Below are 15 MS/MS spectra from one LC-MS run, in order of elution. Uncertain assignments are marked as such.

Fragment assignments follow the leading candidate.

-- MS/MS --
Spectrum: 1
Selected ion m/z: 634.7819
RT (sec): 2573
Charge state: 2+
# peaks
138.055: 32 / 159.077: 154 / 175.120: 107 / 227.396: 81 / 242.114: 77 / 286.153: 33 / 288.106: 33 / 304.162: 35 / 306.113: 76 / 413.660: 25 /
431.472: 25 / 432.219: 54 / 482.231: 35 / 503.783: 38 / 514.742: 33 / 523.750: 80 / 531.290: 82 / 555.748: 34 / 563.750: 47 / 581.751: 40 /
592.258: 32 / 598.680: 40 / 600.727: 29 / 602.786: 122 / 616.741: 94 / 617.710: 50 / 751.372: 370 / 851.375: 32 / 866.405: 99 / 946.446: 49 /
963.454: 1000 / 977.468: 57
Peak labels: 175.120 = y1+ +R | 304.162 = y2+ +E | 432.219 = y3+ +Q | 531.290 = y4+ +V | 751.372 = y6+ +GY | 866.405 = y7+ +D | 963.454 = y8+ +P | 482.231 = y8++ | 555.748 = y9++ +M[+15.9949] | 159.077 = b2+ +SA | 306.113 = b3+ +M[+15.9949] | 286.153 = y2-H2O+ | 523.750 = y9-CH4SO++ | 242.114 = b3-CH4SO+ | 602.786 = precursor-CH4SO++
Match: SAM[+15.9949]PDGYVQER
Conf.: 0.75
Next best: none close

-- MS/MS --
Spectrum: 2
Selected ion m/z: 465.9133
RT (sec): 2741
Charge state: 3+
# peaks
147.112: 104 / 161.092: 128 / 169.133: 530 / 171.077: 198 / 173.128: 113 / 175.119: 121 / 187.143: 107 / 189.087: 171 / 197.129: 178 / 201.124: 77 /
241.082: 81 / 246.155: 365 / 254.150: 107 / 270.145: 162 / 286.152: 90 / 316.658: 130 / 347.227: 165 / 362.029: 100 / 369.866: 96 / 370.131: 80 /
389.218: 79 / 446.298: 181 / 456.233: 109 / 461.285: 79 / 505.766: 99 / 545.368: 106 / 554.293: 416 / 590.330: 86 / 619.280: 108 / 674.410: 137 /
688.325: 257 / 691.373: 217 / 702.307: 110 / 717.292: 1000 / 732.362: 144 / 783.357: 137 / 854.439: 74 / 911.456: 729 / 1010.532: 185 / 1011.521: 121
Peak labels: 147.112 = y1+ +K | 461.285 = y4+ +SAR | 590.330 = y5+ +E | 691.373 = y6+ +T | 854.439 = y7+ +Y | 911.456 = y8+ +G | 456.233 = y8++ | 1010.532 = y9+ +V | 505.766 = y9++ | 554.293 = y10++ +P | 369.866 = y10+++ | 189.087 = b2+ +ST | 171.077 = b2-H2O+ | 270.145 = b3-H2O+ | 161.092 = a2+ | 254.150 = internal-PVG
Match: STVPVGYTESARK isolated at M+1
Conf.: 0.99
Next best: none close
Calculated monoisotopic mass: 1393.7201 Da
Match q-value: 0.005

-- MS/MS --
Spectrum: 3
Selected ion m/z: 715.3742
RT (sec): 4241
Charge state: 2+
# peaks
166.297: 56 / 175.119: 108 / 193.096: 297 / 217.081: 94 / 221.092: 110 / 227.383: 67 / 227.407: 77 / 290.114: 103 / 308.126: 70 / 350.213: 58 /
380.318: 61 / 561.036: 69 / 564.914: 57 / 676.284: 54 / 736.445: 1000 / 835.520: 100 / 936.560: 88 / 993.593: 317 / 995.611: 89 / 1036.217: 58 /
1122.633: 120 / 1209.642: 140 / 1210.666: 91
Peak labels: 175.119 = y1+ +R | 736.445 = y6+ | 835.520 = y7+ +V | 936.560 = y8+ +T | 993.593 = y9+ +G | 1122.633 = y10+ +E | 1209.642 = y11+ +S | 221.092 = b2+ +GY | 308.126 = b3+ +S | 290.114 = b3-H2O+ | 676.284 = b7-H2O+ | 193.096 = a2+ | 217.081 = internal-SE
Match: GYSEGTVPLHTLR
Conf.: 0.99
Next best: none close
Calculated monoisotopic mass: 1428.7361 Da
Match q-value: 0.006

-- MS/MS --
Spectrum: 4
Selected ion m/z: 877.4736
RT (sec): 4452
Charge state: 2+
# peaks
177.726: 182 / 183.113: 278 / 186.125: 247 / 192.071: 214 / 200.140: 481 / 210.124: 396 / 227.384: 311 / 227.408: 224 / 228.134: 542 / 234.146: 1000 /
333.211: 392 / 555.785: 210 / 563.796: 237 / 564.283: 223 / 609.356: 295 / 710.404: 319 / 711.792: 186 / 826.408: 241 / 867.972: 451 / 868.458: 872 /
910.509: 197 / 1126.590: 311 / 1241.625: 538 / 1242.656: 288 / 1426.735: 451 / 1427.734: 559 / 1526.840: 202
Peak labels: 234.146 = y2+ +SK | 333.211 = y3+ +V | 609.356 = y5+ +YL | 710.404 = y6+ +T | 910.509 = y8+ +TV | 1126.590 = y10+ +TD | 563.796 = y10++ | 1241.625 = y11+ +D | 1426.735 = y13+ +GK | 228.134 = b2+ +QV | 210.124 = b2-H2O+ | 826.408 = b8-NH3+ | 564.283 = b11-NH3++ | 200.140 = a2+ | 867.972 = precursor-H2O++ | 868.458 = precursor-NH3++ | 1427.734 = y13+ isotope
Match: QVVGKDTDTVTYLVSK isolated at M+1
Conf.: 0.99
Next best: none close
Calculated monoisotopic mass: 1751.9305 Da
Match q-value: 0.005

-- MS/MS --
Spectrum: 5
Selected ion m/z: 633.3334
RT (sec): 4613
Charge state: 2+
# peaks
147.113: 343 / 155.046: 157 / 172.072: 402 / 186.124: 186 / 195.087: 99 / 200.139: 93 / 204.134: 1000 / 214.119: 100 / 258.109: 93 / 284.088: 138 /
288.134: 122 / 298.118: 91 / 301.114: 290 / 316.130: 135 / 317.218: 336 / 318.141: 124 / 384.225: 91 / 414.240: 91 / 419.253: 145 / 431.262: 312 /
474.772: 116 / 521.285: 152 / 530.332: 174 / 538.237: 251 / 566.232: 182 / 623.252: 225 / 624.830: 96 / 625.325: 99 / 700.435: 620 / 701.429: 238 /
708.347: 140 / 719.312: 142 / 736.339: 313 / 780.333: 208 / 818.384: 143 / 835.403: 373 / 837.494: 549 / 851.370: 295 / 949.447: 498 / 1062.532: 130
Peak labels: 147.113 = y1+ +K | 204.134 = y2+ +G | 317.218 = y3+ +L | 431.262 = y4+ +N | 530.332 = y5+ +V | 700.435 = y7+ +GL | 837.494 = y8+ +H | 419.253 = y8++ | 172.072 = b2+ +GN | 301.114 = b3+ +E | 566.232 = b5+ +QH | 623.252 = b6+ +G | 736.339 = b7+ +L | 835.403 = b8+ +V | 949.447 = b9+ +N | 1062.532 = b10+ +L | 186.124 = y2-H2O+ | 474.772 = y9-NH3++ | 155.046 = b2-NH3+ | 284.088 = b3-NH3+ | 719.312 = b7-NH3+ | 818.384 = b8-NH3+ | 538.237 = a5+ | 195.087 = internal-HG | 214.119 = internal-VN | 258.109 = internal-EQ | 384.225 = internal-GLVN
Match: GNEQHGLVNLGK
Conf.: 0.99
Next best: none close
Calculated monoisotopic mass: 1264.6524 Da
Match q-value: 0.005

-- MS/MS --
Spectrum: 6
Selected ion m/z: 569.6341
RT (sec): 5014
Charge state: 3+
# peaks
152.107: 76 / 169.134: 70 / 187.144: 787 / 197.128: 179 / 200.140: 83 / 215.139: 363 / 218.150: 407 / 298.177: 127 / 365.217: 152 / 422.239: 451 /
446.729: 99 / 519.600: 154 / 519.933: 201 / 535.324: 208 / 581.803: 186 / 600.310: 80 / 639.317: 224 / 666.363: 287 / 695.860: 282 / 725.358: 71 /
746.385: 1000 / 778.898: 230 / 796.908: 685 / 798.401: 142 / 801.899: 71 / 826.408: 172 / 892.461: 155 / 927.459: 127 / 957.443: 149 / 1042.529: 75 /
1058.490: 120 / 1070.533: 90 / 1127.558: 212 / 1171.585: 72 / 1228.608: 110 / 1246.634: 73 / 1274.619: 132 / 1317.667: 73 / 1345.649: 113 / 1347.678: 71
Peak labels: 218.150 = y2+ +AK | 365.217 = y3+ +F | 422.239 = y4+ +G | 535.324 = y5+ +I | 666.363 = y6+ +M | 892.461 = y8+ +PE | 446.729 = y8++ | 581.803 = y10++ +RN | 639.317 = y11++ +D | 695.860 = y12++ +I | 746.385 = y13++ +T | 796.908 = y14++ +T | 215.139 = b2+ +IT | 1171.585 = b10+ | 200.140 = y2-H2O+ | 197.128 = b2-H2O+ | 298.177 = b3-H2O+ | 187.144 = a2+
Match: ITTIDRNPEMIGFAK isolated at M+1
Conf.: 0.99
Next best: none close
Calculated monoisotopic mass: 1704.8869 Da
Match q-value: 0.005

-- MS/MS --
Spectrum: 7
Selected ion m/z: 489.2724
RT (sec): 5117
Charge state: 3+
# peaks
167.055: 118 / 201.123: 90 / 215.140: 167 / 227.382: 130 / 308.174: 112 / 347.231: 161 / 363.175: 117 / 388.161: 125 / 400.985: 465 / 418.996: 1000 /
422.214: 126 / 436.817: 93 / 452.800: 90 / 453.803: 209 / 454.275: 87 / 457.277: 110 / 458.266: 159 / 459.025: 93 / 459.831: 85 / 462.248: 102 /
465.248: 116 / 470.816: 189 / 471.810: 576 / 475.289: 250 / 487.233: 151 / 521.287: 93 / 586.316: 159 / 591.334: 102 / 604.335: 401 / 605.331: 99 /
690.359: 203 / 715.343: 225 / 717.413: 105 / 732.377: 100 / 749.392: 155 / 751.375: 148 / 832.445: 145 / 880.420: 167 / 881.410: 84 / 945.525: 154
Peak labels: 347.231 = y3+ +TVK | 475.289 = y4+ +Q | 604.335 = y5+ +Q[+0.9840] | 717.413 = y6+ +L | 832.445 = y7+ +D | 945.525 = y8+ +I | 591.334 = y10++ +HV | 422.214 = b4+ | 521.287 = b5+ +V | 749.392 = b7+ +ID | 457.277 = y4-H2O+ | 458.266 = y4-NH3+ | 586.316 = y5-H2O+ | 732.377 = b7-NH3+ | 308.174 = internal-GIH | 465.248 = internal-HVID
Match: NGIHVIDLQ[+0.9840]QTVK
Conf.: 0.99
Next best: none close
Calculated monoisotopic mass: 1464.7936 Da
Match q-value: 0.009

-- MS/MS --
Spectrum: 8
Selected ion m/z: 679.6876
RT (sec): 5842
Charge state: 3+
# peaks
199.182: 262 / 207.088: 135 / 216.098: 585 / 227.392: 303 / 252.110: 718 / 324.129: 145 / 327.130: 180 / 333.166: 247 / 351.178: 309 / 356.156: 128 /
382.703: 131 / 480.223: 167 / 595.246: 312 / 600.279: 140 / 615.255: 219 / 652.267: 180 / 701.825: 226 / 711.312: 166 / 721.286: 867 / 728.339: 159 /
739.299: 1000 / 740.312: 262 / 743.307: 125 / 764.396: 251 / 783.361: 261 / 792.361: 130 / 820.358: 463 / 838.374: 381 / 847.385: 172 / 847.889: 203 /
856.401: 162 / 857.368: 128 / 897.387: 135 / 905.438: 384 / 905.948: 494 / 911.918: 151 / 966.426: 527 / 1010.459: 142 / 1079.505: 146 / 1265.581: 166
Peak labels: 764.396 = y6+ | 382.703 = y6++ | 905.438 = y16++ | 199.182 = a2+ | 905.948 = y16++ isotope
Match: ILAGDRVTVEMSPYDLTR isolated at M+1
Conf.: 0.30
Next best: none close

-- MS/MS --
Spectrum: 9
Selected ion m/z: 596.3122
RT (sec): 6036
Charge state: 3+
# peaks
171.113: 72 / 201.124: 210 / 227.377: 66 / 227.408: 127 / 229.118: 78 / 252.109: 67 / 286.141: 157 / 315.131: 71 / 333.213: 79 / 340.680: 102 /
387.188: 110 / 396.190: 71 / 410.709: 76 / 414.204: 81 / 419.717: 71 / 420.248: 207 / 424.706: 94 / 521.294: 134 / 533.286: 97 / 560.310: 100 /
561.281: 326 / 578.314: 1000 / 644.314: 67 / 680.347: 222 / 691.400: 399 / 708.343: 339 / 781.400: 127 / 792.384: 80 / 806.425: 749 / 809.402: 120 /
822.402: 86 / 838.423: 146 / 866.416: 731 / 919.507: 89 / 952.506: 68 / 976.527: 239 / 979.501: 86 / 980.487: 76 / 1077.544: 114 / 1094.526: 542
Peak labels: 333.213 = y3+ +SVK | 420.248 = y4+ +S | 521.294 = y5+ +T | 578.314 = y6+ +G | 691.400 = y7+ +I | 806.425 = y8+ +D | 919.507 = y9+ +L | 976.527 = y10+ +G | 561.281 = b5+ | 708.343 = b6+ +F | 809.402 = b7+ +T | 866.416 = b8+ +G | 979.501 = b9+ +L | 1094.526 = b10+ +D | 560.310 = y6-H2O+ | 396.190 = b7-H2O++ | 424.706 = b8-H2O++ | 533.286 = a5+ | 680.347 = a6+ | 781.400 = a7+ | 838.423 = a8+ | 171.113 = internal-GL | 201.124 = internal-LD-CO | 229.118 = internal-LD | 286.141 = internal-GLD | 387.188 = internal-TGLD
Match: AREGFFTGLDIGTSSVK isolated at M+2
Conf.: 0.99
Next best: none close
Calculated monoisotopic mass: 1783.9105 Da

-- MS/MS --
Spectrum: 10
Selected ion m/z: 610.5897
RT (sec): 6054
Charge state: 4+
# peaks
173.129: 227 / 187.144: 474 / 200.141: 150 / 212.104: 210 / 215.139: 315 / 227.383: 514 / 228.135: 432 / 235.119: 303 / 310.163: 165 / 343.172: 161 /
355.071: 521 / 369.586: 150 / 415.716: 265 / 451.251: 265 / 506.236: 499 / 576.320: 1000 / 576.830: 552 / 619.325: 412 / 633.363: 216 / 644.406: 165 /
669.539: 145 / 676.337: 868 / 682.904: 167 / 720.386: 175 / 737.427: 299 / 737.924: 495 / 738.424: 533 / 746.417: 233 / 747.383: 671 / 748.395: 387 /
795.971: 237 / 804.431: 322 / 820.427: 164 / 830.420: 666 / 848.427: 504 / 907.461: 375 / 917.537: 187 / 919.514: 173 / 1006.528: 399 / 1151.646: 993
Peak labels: 804.431 = y7+ | 917.537 = y8+ +I | 1151.646 = y10+ +PH | 576.320 = y10++ | 746.417 = y13++ +QVI | 795.971 = y14++ +V | 343.172 = b3+ +RGE | 506.236 = b4+ +Y | 619.325 = b5+ +L | 310.163 = b5++ | 676.337 = b6+ +G | 747.383 = b7+ +A | 848.427 = b8+ +T | 737.427 = y13-H2O++ | 737.924 = y13-NH3++ | 830.420 = b8-H2O+ | 415.716 = b8-H2O++ | 820.427 = a8+ | 187.144 = internal-IT-CO | 200.141 = internal-VQ-CO | 215.139 = internal-IT | 228.135 = internal-VQ | 235.119 = internal-PH | 738.424 = y13-NH3++ isotope
Match: RGEYLGATVQVIPHITDALKEK isolated at M+1
Conf.: 0.90
Next best: none close
Calculated monoisotopic mass: 2437.3329 Da
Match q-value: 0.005

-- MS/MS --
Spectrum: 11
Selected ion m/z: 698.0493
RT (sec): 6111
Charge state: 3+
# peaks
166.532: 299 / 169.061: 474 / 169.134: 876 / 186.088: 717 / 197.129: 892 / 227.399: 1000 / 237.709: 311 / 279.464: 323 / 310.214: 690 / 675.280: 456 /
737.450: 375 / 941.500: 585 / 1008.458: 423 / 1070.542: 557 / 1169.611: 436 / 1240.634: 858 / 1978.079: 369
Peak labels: 941.500 = y8+ | 1070.542 = y9+ +E | 1169.611 = y10+ +V | 186.088 = b2+ +GQ | 169.061 = b2-NH3+ | 310.214 = internal-PVL
Match: GQPVLVGTVAVETSDYISKK isolated at M+1
Conf.: 0.90
Next best: none close
Calculated monoisotopic mass: 2090.1259 Da
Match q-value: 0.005

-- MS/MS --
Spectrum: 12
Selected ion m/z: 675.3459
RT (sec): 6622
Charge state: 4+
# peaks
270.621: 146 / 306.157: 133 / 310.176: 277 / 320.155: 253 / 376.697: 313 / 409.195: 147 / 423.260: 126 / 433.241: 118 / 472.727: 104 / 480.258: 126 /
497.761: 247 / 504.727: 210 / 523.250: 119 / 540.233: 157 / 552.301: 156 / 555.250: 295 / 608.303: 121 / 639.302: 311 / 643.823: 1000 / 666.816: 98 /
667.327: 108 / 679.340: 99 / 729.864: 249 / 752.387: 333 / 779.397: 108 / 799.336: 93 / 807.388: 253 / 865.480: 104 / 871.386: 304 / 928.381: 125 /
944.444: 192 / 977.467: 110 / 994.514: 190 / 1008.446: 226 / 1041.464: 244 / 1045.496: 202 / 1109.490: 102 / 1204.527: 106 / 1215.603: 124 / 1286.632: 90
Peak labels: 310.176 = y2+ +YK | 423.260 = y3+ +L | 552.301 = y4+ +E | 667.327 = y5+ +D | 409.195 = b3+ +RDH | 540.233 = b4+ +M | 270.621 = b4++ | 639.302 = b5+ +V | 320.155 = b5++ | 752.387 = b6+ +L | 376.697 = b6++ | 433.241 = b7++ +L | 994.514 = b8+ +E | 497.761 = b8++
Match: RDHMVLLEVVTAAGITHGMDELYK
Conf.: 0.40
Next best: none close

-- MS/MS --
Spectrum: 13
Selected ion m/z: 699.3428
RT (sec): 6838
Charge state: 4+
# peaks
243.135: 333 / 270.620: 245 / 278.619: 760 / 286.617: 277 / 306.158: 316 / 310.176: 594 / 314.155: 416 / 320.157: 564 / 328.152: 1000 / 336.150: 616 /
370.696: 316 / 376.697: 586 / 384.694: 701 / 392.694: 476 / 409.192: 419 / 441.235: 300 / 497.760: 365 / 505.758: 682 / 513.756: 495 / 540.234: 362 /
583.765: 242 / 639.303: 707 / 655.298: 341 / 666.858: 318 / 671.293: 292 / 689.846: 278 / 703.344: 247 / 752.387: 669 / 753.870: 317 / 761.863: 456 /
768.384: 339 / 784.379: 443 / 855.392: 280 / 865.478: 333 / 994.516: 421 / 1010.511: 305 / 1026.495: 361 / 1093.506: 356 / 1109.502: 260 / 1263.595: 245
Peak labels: no assignments
Match: unknown

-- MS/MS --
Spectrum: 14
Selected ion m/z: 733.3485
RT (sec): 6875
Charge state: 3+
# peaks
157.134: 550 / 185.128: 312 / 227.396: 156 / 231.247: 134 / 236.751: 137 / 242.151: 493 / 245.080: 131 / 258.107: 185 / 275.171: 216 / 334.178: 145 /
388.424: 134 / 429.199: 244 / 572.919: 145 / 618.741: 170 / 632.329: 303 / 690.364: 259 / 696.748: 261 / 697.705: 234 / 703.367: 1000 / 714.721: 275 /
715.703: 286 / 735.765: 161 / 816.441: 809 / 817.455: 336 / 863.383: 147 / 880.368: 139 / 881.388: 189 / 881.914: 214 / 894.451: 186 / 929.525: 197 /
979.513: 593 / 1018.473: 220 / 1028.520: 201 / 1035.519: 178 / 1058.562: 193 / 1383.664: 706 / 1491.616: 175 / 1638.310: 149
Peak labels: 275.171 = y2+ +QK | 632.329 = y5+ +EDI | 703.367 = y6+ +A | 816.441 = y7+ +I | 929.525 = y8+ +I | 1058.562 = y9+ +E | 185.128 = b2+ +AI | 429.199 = b4+ +DE | 880.368 = b8+ | 157.134 = a2+
Match: AIDENSSYMQEIIAEDIQK isolated at M+1
Conf.: 0.99
Next best: none close
Calculated monoisotopic mass: 2196.0256 Da
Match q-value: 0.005

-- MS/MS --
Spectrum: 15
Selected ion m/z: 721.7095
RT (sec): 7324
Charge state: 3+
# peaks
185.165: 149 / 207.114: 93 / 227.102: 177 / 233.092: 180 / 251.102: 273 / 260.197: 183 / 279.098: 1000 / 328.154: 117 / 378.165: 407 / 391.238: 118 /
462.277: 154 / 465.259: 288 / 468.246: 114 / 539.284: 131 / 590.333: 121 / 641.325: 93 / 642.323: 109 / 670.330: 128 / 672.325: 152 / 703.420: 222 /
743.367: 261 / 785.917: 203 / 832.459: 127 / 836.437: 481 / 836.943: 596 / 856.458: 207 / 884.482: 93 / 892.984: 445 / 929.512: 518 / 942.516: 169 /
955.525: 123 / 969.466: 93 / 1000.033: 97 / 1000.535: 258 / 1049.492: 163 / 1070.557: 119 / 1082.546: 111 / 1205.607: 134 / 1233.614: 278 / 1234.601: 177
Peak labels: 260.197 = y2+ +IK | 391.238 = y3+ +M | 462.277 = y4+ +A | 590.333 = y5+ +Q | 703.420 = y6+ +I | 832.459 = y7+ +E | 929.512 = y8+ +P | 465.259 = y8++ | 785.917 = y14++ | 836.437 = y15++ +T | 892.984 = y16++ +I | 942.516 = y17++ +V | 1000.033 = y18++ +D | 279.098 = b2+ +YD | 378.165 = b3+ +V | 1049.492 = b9+ | 1233.614 = b11+ +LA | 251.102 = a2+ | 227.102 = internal-PE | 468.246 = internal-PEIQ | 539.284 = internal-PEIQA | 836.943 = y15++ isotope | 1000.535 = y18++ isotope
Match: YDVITADRDLAPEIQAMIK isolated at M+1
Conf.: 0.99
Next best: none close
Calculated monoisotopic mass: 2161.1089 Da
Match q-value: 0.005

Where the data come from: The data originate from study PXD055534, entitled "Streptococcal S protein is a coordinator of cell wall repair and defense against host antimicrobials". The sample was obtained from Streptococcus pneumoniae D39. Sample details: strain: D39; material: cell lysate; medium: C+Y medium; time: exponential phase (OD600 0.2); extract: GFP-Trap pull-down. Proteolytic enzyme: trypsin. For these measurements the instrument was Orbitrap Exploris 480.